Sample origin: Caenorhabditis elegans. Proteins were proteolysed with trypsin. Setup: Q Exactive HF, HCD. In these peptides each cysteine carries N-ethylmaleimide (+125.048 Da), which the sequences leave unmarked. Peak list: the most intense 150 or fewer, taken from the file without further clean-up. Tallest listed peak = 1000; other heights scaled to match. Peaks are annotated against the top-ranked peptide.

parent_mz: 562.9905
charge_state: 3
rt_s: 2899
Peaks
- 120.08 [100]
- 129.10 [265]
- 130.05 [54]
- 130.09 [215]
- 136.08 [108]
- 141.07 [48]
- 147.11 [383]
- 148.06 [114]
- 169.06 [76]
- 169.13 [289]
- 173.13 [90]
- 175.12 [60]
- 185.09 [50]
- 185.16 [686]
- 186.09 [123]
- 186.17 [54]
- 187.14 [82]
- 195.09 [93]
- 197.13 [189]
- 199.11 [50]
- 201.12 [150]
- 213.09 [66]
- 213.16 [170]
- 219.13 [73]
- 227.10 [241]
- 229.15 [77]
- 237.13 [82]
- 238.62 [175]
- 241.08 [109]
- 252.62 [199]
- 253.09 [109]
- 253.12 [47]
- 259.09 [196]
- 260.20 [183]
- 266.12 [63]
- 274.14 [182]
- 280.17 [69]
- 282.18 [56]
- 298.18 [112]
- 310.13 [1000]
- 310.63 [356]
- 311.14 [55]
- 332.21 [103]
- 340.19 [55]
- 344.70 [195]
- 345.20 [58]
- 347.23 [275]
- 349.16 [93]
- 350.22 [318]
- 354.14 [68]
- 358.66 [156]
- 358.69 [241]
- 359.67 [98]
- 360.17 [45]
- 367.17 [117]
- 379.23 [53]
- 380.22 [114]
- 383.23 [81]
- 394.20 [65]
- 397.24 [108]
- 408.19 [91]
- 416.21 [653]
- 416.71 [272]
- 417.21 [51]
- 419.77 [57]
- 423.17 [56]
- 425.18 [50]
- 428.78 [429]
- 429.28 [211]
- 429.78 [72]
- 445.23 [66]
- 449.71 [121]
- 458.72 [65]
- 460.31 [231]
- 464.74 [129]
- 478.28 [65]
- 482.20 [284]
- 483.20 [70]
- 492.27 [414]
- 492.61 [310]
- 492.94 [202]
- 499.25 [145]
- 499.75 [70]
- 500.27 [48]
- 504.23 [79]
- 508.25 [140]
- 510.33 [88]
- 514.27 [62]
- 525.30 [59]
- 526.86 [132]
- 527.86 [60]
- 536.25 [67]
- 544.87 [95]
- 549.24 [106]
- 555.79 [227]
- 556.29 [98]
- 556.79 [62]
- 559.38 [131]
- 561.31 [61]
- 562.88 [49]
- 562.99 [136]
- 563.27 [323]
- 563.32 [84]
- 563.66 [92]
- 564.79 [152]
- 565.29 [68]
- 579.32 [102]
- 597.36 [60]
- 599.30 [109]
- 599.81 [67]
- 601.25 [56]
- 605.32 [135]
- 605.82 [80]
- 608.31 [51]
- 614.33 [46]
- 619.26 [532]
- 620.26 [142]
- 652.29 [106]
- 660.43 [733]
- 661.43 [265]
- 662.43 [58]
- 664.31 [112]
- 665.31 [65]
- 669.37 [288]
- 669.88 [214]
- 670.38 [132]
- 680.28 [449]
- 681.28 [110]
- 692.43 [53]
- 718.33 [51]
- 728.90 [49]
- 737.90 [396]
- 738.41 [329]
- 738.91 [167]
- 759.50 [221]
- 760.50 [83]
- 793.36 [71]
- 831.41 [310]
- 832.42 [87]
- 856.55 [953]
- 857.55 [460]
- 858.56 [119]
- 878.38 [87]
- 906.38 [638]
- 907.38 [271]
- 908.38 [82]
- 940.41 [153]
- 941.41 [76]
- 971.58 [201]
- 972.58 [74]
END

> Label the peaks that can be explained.
y1 +K at 147.11 | y2 +I at 260.20 | y3 +S at 347.23 | y4 +I at 460.31 | y5 +V at 559.38 | y6 +T at 660.43 | y7 +V at 759.50 | y8 +P at 856.55 | y8^2 at 428.78 | y9 +D at 971.58 | y13^2 at 669.37 | y14^2 +H at 737.90 | y14^3 at 492.27 | y15^3 +V at 525.30 | b2 +LV at 213.16 | b3 +H at 350.22 | b5 +GA at 478.28 | b6 +T at 579.32 | b7^2 +H at 358.69 | b8 +D at 831.41 | b8^2 at 416.21 | b9^2 +P at 464.74 | b10^2 +V at 514.27 | b11^2 +T at 564.79 | b12^2 +V at 614.33 | y1-H2O at 129.10 | y1-NH3 at 130.09 | y8-H2O^2 at 419.77 | y14-H2O^2 at 728.90 | b3-H2O at 332.21 | b6-H2O at 561.31 | b11-H2O^2 at 555.79 | b12-H2O^2 at 605.32 | a2 at 185.16 | precursor^3 at 562.99 | int PV-CO at 169.13 | int VT-CO at 173.13 | int DP-CO at 185.09 | int HG at 195.09 | int PV at 197.13 | int VT at 201.12 | int DP at 213.09 | int VH at 237.13 | int HD at 253.09 | int HGA at 266.12 | int PVT-H2O at 280.17 | int PVT at 298.18 | int THD at 354.14 | int HGAT at 367.17 | int PVTV at 397.24 | int ATHD at 425.18 | int PVTVI at 510.33 | int PVTVIS at 597.36 | a2 M+1 at 186.17 | b8^2 M+1 at 416.71 | b8^2 M+2 at 417.21 | y8^2 M+1 at 429.28 | y8^2 M+2 at 429.78 | y14^3 M+1 at 492.61 | y14^3 M+2 at 492.94 | b11-H2O^2 M+1 at 556.29 | b11-H2O^2 M+2 at 556.79 | precursor^3 M+1 at 563.32 | precursor^3 M+2 at 563.66 | b11^2 M+1 at 565.29 | b12-H2O^2 M+1 at 605.82 | y6 M+1 at 661.43 | y6 M+2 at 662.43 | y13^2 M+1 at 669.88 | y13^2 M+2 at 670.38 | y14^2 M+1 at 738.41 | y14^2 M+2 at 738.91 | y7 M+1 at 760.50 | b8 M+1 at 832.42 | y8 M+1 at 857.55 | y8 M+2 at 858.56 | y9 M+1 at 972.58

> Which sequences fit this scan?
LVHGATHDPVTVISIK (0.99)